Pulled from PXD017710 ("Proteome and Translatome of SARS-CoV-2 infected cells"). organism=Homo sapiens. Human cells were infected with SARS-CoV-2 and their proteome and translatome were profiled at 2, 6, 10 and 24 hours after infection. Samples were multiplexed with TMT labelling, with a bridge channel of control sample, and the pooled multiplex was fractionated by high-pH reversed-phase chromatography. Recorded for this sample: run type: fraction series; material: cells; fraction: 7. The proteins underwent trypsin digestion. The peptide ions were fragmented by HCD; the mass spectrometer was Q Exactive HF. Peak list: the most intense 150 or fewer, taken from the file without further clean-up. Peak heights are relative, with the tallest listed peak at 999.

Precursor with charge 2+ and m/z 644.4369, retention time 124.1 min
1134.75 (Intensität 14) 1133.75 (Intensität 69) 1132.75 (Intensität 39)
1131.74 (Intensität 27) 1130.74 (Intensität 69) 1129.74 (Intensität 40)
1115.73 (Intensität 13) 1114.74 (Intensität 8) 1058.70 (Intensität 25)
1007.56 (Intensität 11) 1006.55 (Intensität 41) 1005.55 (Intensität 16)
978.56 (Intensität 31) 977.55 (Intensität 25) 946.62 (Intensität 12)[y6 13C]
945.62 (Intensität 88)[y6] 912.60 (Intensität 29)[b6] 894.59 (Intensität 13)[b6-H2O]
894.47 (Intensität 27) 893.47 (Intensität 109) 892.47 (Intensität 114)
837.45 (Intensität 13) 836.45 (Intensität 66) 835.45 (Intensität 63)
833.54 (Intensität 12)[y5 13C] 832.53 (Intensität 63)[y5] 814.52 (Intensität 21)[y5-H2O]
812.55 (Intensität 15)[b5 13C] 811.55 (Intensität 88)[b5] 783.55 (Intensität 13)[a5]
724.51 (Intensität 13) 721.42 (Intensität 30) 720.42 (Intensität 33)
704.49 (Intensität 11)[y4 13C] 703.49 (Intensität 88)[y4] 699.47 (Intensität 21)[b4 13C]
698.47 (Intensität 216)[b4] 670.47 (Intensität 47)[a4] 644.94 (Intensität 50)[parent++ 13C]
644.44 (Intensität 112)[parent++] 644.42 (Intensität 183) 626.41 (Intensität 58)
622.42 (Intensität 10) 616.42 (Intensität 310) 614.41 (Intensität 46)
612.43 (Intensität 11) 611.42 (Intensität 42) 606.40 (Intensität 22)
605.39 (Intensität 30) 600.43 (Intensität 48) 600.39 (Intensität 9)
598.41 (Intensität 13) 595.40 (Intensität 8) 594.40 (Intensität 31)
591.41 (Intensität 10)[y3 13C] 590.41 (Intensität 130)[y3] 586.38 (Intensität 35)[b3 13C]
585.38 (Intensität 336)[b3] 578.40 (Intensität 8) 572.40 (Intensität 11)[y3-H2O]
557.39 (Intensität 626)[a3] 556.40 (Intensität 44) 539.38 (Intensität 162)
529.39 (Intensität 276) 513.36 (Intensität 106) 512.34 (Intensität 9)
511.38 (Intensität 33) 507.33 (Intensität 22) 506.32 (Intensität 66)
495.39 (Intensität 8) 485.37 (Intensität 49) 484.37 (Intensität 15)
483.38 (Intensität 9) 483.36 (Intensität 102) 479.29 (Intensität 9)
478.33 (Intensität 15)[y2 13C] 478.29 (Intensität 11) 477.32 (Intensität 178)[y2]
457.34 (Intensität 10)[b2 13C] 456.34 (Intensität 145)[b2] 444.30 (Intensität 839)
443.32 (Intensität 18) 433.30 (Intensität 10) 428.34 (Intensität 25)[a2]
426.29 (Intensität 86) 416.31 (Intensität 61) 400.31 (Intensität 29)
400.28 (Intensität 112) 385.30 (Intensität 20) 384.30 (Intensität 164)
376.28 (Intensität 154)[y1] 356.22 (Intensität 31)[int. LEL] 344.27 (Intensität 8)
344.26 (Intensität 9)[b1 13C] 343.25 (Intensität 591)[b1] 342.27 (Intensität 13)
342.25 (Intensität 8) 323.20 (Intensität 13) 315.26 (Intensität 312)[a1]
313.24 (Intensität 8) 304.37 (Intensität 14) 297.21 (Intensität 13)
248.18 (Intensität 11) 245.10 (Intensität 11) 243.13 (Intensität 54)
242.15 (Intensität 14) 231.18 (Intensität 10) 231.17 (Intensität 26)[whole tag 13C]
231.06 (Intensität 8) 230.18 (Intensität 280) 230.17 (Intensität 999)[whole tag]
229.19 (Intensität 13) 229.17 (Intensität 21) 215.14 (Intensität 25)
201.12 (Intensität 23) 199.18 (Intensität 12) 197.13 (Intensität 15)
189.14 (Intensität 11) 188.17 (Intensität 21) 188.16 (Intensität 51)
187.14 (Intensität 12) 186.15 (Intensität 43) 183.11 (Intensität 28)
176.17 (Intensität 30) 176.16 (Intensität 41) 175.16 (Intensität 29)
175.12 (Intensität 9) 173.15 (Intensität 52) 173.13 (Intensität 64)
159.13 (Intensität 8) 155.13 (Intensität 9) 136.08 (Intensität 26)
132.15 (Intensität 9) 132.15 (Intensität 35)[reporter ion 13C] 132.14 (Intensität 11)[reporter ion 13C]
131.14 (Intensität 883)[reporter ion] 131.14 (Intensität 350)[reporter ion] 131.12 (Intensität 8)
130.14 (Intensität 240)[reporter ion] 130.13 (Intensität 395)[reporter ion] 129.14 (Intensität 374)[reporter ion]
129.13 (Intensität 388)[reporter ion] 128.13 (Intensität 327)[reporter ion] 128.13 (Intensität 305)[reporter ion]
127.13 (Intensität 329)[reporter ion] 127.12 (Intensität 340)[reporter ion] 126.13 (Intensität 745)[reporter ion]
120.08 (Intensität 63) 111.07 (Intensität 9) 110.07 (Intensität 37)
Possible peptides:
1. [TMT6plex]-LLELLTK[TMT6plex] - highly likely, 90%
2. [TMT6plex]-ILEIITK[TMT6plex] - less likely, 5%
Chemical formula: C55[13C]8H112N10[15N]2O15
Theoretical neutral mass: 1286.8579 Da
Mass error: +1.0 ppm
Bond coverage: 6 of 6
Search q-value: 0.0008
Precursor neutral mass: 1286.859 Da
Residues the ladder does not order: none